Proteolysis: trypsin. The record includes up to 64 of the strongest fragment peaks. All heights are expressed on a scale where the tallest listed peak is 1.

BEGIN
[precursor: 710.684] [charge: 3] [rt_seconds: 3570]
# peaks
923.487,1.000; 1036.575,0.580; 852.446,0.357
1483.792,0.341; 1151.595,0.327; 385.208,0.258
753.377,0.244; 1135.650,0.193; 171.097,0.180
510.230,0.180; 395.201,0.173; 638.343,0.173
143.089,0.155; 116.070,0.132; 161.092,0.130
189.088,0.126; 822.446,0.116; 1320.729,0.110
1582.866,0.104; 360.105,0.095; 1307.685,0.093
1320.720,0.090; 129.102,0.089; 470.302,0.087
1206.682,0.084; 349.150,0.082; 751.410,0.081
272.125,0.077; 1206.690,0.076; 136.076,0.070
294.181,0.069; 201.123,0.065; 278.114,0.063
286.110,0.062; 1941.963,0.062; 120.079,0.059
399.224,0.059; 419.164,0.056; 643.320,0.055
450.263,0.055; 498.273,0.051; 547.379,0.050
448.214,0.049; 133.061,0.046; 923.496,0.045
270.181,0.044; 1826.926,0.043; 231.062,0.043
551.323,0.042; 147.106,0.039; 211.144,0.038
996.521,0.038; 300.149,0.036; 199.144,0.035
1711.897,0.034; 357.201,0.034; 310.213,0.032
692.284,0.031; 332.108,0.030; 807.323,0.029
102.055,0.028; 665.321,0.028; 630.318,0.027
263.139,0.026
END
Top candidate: STDDEVYNAVITALKN(deam)GYR
Confidence in the match: 99%
Chemical formula: C92H144N24O34
Cleavages seen: 14 of 18
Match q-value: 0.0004
Observed mass: 2129.030 Da
Stretches of unproven order: S1-T2, L14-K15, G17-R19
Peak annotations:
102.055 imm E
136.076 imm Y
161.092 a2
189.088 b2
332.108 int(TDD)
349.150 int(YNA)
360.105 int(DDE)
395.201 y3
510.230 y4
751.410 y6
822.446 y7
923.496 y8
1036.575 y9
1135.650 y10
1206.682 y11
1320.729 y12
1483.792 y13
1582.866 y14
1711.897 y15
1826.926 y16
1941.963 y17